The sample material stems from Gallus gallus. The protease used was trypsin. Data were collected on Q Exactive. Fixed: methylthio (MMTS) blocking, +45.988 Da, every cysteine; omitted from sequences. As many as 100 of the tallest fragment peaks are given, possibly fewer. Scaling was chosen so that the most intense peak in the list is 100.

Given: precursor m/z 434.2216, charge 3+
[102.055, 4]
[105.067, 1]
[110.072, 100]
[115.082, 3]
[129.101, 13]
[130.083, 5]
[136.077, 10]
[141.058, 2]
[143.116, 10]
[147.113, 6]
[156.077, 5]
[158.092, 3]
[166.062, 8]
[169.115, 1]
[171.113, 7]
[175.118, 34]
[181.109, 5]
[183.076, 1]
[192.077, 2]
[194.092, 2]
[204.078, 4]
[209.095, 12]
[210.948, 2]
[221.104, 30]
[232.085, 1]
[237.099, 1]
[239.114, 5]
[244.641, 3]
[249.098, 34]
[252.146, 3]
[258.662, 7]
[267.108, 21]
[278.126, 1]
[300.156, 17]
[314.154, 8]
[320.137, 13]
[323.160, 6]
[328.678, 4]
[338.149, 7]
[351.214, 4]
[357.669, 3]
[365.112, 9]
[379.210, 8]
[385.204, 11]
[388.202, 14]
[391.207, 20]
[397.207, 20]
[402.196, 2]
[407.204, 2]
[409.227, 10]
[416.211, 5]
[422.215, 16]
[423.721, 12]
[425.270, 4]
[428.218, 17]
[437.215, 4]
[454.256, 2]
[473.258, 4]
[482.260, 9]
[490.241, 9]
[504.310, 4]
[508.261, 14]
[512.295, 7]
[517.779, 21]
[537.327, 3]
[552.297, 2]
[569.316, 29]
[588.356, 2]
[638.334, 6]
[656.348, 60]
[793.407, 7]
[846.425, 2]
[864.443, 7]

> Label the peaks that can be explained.
y1 +R = 175.12, y4 +SLH = 512.30, y5 +G = 569.32, y6 +S = 656.35, y6++ = 328.68, y7 +H = 793.41, y7++ = 397.21, y8 +A = 864.44, y9++ +V = 482.26, y10++ +A = 517.78, y11+++ +H = 391.21, b2 +EH = 267.11, b3 +A = 338.15, b4 +V = 437.22, b6++ +AH = 323.16, y1-NH3 = 158.09, y6-H2O = 638.33, y7-H2O++ = 388.20, y8-H2O++ = 423.72, y9-H2O++ = 473.26, b2-H2O = 249.10, b3-H2O = 320.14, b5-H2O = 490.24, b6-H2O++ = 314.15, b7-H2O++ = 357.67, a1 = 102.06, a2 = 239.11, p-H2O+++ = 428.22, internal AV = 171.11, internal HAVA = 379.21, immonium H = 110.07

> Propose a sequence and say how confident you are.
EHAVAHSGSLHR, 99%